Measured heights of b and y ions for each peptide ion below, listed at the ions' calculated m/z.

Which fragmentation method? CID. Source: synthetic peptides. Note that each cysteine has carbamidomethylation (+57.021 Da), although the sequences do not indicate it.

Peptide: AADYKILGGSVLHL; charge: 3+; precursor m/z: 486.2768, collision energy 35
#1 143.081; 20 <b2+>
#2 258.108; 10 <b3+>
#3 269.161; 10 <y2+>
#4 341.698; 10 <y7++>
#5 382.245; 40 <y3+>
#6 388.221; 50 <b7++>
#7 398.240; 20 <y8++>
#8 518.829; 30 <y10++>
#9 568.345; 20 <y5+>
#10 600.361; 60 <y11++>
#11 625.367; 20 <y6+>
#12 657.874; 999 <y12++>
#13 662.351; 50 <b6+>
#14 663.364; 30 <b13++>
#15 682.388; 90 <y7+>
#16 693.393; 80 <y13++>
#17 775.435; 30 <b7+>

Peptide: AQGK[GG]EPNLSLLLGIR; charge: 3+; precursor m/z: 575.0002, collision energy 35
#1 175.119; 50 <y1+>
#2 200.103; 90 <b2+>
#3 257.124; 20 <b3+>
#4 286.200; 10 <y5++>
#5 288.203; 90 <y2+>
#6 314.656; 20 <b5++>
#7 342.742; 20 <y6++>
#8 345.224; 999 <y3+>
#9 386.258; 10 <y7++>
#10 420.204; 30 <b7++>
#11 442.800; 20 <y8++>
#12 458.309; 689 <y4+>
#13 476.746; 200 <b8++>
#14 499.262; 90 <b4+>
#15 499.821; 20 <y9++>
#16 520.262; 250 <b9++>
#17 548.348; 170 <y10++>
#18 571.393; 60 <y5+>
#19 612.869; 80 <y11++>
#20 628.305; 240 <b5+>
#21 633.346; 430 <b11++>
#22 684.477; 300 <y6+>
#23 689.888; 509 <b12++>
#24 718.399; 100 <b13++>
#25 725.358; 30 <b6+>
#26 733.938; 70 <y12++>
#27 762.449; 649 <y13++>
#28 771.509; 350 <y7+>
#29 774.941; 50 <b14++>
#30 839.401; 40 <b7+>
#31 884.593; 40 <y8+>
#32 952.485; 60 <b8+>
#33 1039.517; 20 <b9+>
#34 1095.688; 20 <y10+>

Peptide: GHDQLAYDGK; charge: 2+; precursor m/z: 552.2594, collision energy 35
#1 195.088; 304 <b2+>
#2 204.134; 217 <y2+>
#3 310.115; 109 <b3+>
#4 319.161; 109 <y3+>
#5 438.173; 87 <b4+>
#6 450.696; 22 <b8++>
#7 482.225; 152 <y4+>
#8 523.749; 174 <y9++>
#9 622.294; 152 <b6+>
#10 666.346; 174 <y6+>
#11 785.358; 152 <b7+>
#12 794.404; 261 <y7+>
#13 900.385; 434 <b8+>
#14 909.431; 999 <y8+>
#15 957.406; 43 <b9+>

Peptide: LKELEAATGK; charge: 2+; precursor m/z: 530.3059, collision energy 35
#1 204.134; 20 <y2+>
#2 242.186; 150 <b2+>
#3 305.182; 40 <y3+>
#4 371.229; 130 <b3+>
#5 376.219; 40 <y4+>
#6 428.742; 10 <b8++>
#7 447.256; 110 <y5+>
#8 457.253; 10 <b9++>
#9 473.764; 270 <y9++>
#10 484.313; 50 <b4+>
#11 576.299; 130 <y6+>
#12 613.356; 60 <b5+>
#13 684.393; 30 <b6+>
#14 689.383; 300 <y7+>
#15 755.430; 30 <b7+>
#16 818.425; 999 <y8+>
#17 856.477; 30 <b8+>
#18 913.499; 30 <b9+>
#19 946.520; 10 <y9+>

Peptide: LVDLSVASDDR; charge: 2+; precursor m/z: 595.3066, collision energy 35
#1 175.119; 10 <y1+>
#2 213.160; 120 <b2+>
#3 282.125; 30 <y5++>
#4 290.146; 130 <y2+>
#5 328.187; 320 <b3+>
#6 405.173; 180 <y3+>
#7 441.271; 180 <b4+>
#8 489.230; 30 <y9++>
#9 492.205; 639 <y4+>
#10 528.303; 270 <b5+>
#11 538.765; 30 <y10++>
#12 563.242; 999 <y5+>
#13 627.371; 270 <b6+>
#14 662.310; 579 <y6+>
#15 698.408; 220 <b7+>
#16 749.342; 879 <y7+>
#17 785.440; 70 <b8+>
#18 862.427; 180 <y8+>
#19 900.467; 70 <b9+>
#20 977.453; 849 <y9+>
#21 1015.494; 20 <b10+>
#22 1076.522; 10 <y10+>

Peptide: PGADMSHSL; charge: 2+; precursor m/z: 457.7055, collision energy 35
#1 132.102; 10 <y1+>
#2 155.081; 130 <b2+>
#3 219.134; 210 <y2+>
#4 222.116; 10 <y4++>
#5 226.119; 150 <b3+>
#6 287.636; 20 <y5++>
#7 341.146; 509 <b4+>
#8 345.150; 200 <y6++>
#9 348.642; 350 <b7++>
#10 356.193; 260 <y3+>
#11 380.668; 60 <y7++>
#12 392.158; 999 <b8++>
#13 409.179; 60 <y8++>
#14 443.225; 859 <y4+>
#15 472.186; 110 <b5+>
#16 559.218; 150 <b6+>
#17 574.265; 430 <y5+>
#18 689.292; 170 <y6+>
#19 696.277; 380 <b7+>
#20 760.329; 170 <y7+>
#21 783.309; 60 <b8+>
#22 817.351; 310 <y8+>

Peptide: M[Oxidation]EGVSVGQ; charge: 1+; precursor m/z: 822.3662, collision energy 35
#1 277.085; 110 <b2+>
#2 303.166; 22 <y3+>
#3 334.107; 230 <b3+>
#4 390.198; 340 <y4+>
#5 433.175; 439 <b4+>
#6 489.267; 44 <y5+>
#7 520.207; 318 <b5+>
#8 546.288; 263 <y6+>
#9 619.276; 999 <b6+>
#10 675.331; 11 <y7+>
#11 676.297; 439 <b7+>

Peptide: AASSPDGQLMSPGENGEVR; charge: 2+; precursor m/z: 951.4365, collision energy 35
#1 274.187; 20 <y2+>
#2 460.251; 30 <y4+>
#3 529.225; 30 <b6+>
#4 574.294; 100 <y5+>
#5 687.328; 10 <y13++>
#6 703.337; 30 <y6+>
#7 714.305; 50 <b8+>
#8 760.358; 100 <y7+>
#9 793.367; 490 <y15++>
#10 827.389; 90 <b9+>
#11 836.883; 230 <y16++>
#12 857.411; 999 <y8+>
#13 880.399; 80 <y17++>
#14 915.918; 40 <y18++>
#15 944.443; 430 <y9+>
#16 958.430; 20 <b10+>
#17 1045.462; 270 <b11+>
#18 1075.484; 290 <y10+>
#19 1188.568; 200 <y11+>
#20 1199.536; 10 <b13+>
#21 1316.626; 20 <y12+>
#22 1328.579; 30 <b14+>
#23 1373.648; 90 <y13+>
#24 1442.622; 20 <b15+>
#25 1488.675; 10 <y14+>
#26 1585.728; 60 <y15+>
#27 1628.686; 10 <b17+>
#28 1727.754; 20 <b18+>

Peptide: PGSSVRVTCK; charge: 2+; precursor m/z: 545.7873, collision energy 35
#1 155.081; 10 <b2+>
#2 242.114; 170 <b3+>
#3 307.143; 460 <y2+>
#4 329.146; 70 <b4+>
#5 332.184; 20 <y5++>
#6 342.195; 20 <b7++>
#7 381.718; 30 <y6++>
#8 392.719; 90 <b8++>
#9 408.191; 330 <y3+>
#10 425.234; 30 <y7++>
#11 428.214; 90 <b5+>
#12 468.750; 699 <y8++>
#13 472.735; 609 <b9++>
#14 497.261; 999 <y9++>
#15 507.260; 250 <y4+>
#16 584.315; 330 <b6+>
#17 663.361; 360 <y5+>
#18 683.383; 450 <b7+>
#19 762.429; 310 <y6+>
#20 784.431; 799 <b8+>
#21 849.461; 260 <y7+>
#22 936.493; 340 <y8+>
#23 944.462; 200 <b9+>
#24 993.515; 470 <y9+>

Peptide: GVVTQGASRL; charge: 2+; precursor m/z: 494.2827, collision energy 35
#1 157.097; 20 <b2+>
#2 256.166; 60 <b3+>
#3 288.203; 40 <y2+>
#4 357.213; 70 <b4+>
#5 366.704; 60 <y7++>
#6 375.235; 80 <y3+>
#7 416.238; 160 <y8++>
#8 428.735; 999 <b9++>
#9 446.272; 50 <y4+>
#10 465.772; 10 <y9++>
#11 485.272; 210 <b5+>
#12 503.294; 250 <y5+>
#13 542.293; 20 <b6+>
#14 613.330; 60 <b7+>
#15 631.352; 120 <y6+>
#16 700.362; 50 <b8+>
#17 732.400; 190 <y7+>
#18 831.468; 50 <y8+>
#19 856.464; 110 <b9+>

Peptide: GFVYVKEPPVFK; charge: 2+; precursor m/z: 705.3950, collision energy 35
#1 205.097; 30 <b2+>
#2 294.181; 120 <y2+>
#3 304.166; 230 <b3+>
#4 358.703; 10 <y6++>
#5 393.250; 20 <y3+>
#6 422.750; 90 <y7++>
#7 460.747; 20 <b8++>
#8 467.229; 230 <b4+>
#9 472.284; 50 <y8++>
#10 490.302; 80 <y4+>
#11 509.274; 20 <b9++>
#12 553.816; 480 <y9++>
#13 558.808; 30 <b10++>
#14 566.297; 240 <b5+>
#15 587.355; 999 <y5+>
#16 603.350; 380 <y10++>
#17 632.342; 30 <b11++>
#18 676.884; 290 <y11++>
#19 694.392; 40 <b6+>
#20 716.398; 250 <y6+>
#21 823.435; 549 <b7+>
#22 844.493; 839 <y7+>
#23 920.488; 30 <b8+>
#24 943.561; 629 <y8+>
#25 1106.625; 320 <y9+>
#26 1116.609; 200 <b10+>
#27 1205.693; 30 <y10+>
#28 1263.677; 110 <b11+>

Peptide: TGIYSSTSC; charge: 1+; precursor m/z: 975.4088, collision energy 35
#1 367.128; 98 <y3+>
#2 454.160; 196 <y4+>
#3 522.256; 431 <b5+>
#4 541.192; 646 <y5+>
#5 609.288; 215 <b6+>
#6 704.256; 999 <y6+>
#7 710.336; 490 <b7+>
#8 797.368; 783 <b8+>
#9 817.340; 196 <y7+>
#10 874.361; 20 <y8+>